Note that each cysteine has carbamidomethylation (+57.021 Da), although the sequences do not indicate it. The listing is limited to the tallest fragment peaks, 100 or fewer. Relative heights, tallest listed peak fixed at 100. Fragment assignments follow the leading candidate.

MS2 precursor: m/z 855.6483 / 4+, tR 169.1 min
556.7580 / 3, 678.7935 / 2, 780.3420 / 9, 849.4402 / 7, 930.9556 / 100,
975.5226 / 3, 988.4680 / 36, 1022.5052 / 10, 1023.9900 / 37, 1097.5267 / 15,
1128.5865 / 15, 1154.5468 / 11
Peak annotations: y(16)++ (930.9556), y(17)++ (988.4680), y(18)++ (1023.9900), y(19)++ (1097.5267), y(20)++ (1154.5468), b(10)++ (556.7580), b(14)++ (780.3420), b(12)-NH3++ (678.7935)
Peptide: TVDHMKEEAANFADPADRASQEEEFALELR
Certainty: 60%
Not ruled out: none of these (40%)
Neutral mass: 3418.564 Da

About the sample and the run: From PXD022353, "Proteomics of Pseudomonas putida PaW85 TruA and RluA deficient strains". Sample origin: Pseudomonas putida KT2440. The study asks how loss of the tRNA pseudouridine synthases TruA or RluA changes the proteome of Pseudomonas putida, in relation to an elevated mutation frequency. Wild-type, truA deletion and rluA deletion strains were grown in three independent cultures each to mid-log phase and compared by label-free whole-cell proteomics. Experimental condition: strain: PaW85 (KT2440 isogenic); material: whole cells; genotype: truA deletion; medium: M9 glucose + casamino acids; time: mid-log phase. Cleaved with trypsin. Source instrument: LTQ Orbitrap XL.